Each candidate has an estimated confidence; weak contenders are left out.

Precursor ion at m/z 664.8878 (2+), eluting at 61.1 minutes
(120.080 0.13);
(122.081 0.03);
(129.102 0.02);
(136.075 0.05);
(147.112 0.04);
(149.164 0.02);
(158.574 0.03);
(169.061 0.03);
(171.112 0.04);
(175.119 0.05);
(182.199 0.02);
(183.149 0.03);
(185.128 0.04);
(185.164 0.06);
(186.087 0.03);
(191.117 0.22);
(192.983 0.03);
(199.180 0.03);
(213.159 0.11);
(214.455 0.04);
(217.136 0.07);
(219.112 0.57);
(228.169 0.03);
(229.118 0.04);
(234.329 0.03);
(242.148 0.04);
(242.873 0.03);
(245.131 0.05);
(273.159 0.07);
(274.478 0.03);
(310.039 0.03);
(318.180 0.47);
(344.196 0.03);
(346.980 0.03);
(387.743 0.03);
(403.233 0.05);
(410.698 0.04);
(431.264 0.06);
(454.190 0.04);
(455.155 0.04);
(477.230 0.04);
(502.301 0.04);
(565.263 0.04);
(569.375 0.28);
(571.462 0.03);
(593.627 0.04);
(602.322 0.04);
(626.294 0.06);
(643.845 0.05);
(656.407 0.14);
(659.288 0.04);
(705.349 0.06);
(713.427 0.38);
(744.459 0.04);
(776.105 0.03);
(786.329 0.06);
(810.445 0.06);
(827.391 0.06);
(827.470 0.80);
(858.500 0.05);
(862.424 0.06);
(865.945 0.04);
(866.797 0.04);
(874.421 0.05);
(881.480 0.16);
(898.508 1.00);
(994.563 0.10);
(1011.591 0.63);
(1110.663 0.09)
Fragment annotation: 175.12 is y1 +R, 569.38 is y5, 656.41 is y6 +S, 713.43 is y7 +G, 827.47 is y8 +N, 898.51 is y9 +A, 1011.59 is y10 +L, 1110.66 is y11 +V, 219.11 is b2 +AF, 318.18 is b3 +V, 431.26 is b4 +L, 502.30 is b5 +A, 810.45 is y8-NH3, 881.48 is y9-NH3, 994.56 is y10-NH3, 191.12 is a2, 185.13 is internal LA, 185.16 is internal VL-CO, 186.09 is internal AN, 213.16 is internal VL, 120.08 is immonium F
Assignment: AFVLANGSPLLAR
Assignment confidence: almost certain
Modified residues: none | Chemical formula: C61H101N17O16 | Calculated mass: 1327.7612 Da | Intensity explained: 74% | Cleavages seen: 8 of 12 | Species: Staphylococcus aureus | Observed mass: 1327.761 Da

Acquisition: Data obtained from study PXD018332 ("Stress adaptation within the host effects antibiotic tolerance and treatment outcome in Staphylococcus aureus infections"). Species: Staphylococcus aureus. Protease for the digest: trypsin. Tandem mass spectra were obtained on Q Exactive.